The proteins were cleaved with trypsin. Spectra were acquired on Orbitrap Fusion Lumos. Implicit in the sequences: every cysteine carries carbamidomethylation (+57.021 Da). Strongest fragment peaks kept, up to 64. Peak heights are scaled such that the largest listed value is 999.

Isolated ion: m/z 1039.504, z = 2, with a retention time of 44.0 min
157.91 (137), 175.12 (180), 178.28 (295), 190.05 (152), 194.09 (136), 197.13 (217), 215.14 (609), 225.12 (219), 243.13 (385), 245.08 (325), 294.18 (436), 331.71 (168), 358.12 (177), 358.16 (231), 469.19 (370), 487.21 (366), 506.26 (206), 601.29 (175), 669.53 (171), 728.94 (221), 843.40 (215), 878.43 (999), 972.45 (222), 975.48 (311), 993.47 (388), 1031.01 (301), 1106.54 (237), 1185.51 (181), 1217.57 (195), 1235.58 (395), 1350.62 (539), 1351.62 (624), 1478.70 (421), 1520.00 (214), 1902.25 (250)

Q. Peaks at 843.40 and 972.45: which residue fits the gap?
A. gap=129.05; residue=glutamate (E); residue mass=129.04

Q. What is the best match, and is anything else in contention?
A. ELEDLKDEIDSREPDFK
Estimated confidence: 99%
Other possibilities: -

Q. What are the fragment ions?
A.
- 878.43: y7
- 1351.62: y11 isotope
- 215.14: a2
- 1350.62: y11
- 294.18: y2
- 1478.70: y12
- 1235.58: y10
- 993.47: y8
- 243.13: b2
- 469.19: b4-H2O
- 487.21: b4
- 245.08: int. ED
- 1106.54: y9
- 972.45: b8
- 225.12: b2-H2O
- 843.40: b7
- 506.26: y4
- 1217.57: y10-H2O